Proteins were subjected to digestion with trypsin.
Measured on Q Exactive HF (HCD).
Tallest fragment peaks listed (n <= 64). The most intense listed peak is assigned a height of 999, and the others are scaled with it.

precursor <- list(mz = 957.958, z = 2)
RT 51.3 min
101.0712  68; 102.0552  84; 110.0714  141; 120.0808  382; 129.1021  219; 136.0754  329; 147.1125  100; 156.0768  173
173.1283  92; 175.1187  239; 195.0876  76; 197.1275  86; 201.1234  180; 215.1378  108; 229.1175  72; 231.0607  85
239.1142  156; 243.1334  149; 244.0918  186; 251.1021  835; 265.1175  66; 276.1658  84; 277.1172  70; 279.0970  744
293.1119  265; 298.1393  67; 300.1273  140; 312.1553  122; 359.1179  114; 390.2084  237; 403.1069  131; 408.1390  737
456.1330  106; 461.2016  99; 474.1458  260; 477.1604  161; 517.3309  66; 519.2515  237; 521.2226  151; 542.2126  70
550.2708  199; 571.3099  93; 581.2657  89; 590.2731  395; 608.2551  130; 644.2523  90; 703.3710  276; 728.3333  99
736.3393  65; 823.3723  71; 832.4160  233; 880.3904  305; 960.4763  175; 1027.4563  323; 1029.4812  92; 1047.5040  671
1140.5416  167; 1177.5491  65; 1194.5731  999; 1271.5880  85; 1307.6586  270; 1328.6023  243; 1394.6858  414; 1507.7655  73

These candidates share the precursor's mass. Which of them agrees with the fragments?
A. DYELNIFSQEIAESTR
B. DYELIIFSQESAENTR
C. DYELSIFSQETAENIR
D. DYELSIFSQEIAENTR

Option D. b and y ions matched in the spectrum: 7 for A, 9 for B, 13 for C and 16 for D.

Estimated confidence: confident, 99%
Annotated peaks: 101.07 is Imm-Q; 102.06 is Imm-E; 120.08 is Imm-F; 136.08 is Imm-Y; 173.13 is internal-LS-CO; 175.12 is y1; 201.12 is internal-LS; 215.14 is internal-EL-CO; 243.13 is internal-EL; 244.09 is internal-EN; 251.10 is a2; 265.12 is internal-YE-CO; 276.17 is y2; 279.10 is b2; 293.11 is internal-YE; 390.21 is y3; 408.14 is b3; 519.25 is y4; 521.22 is b4; 608.26 is b5; 703.37 is y6; 832.42 is y7; 960.48 is y8; 1047.50 is y9; 1177.55 is y10-NH3; 1194.57 is y10; 1307.66 is y11; 1394.69 is y12; 1507.77 is y13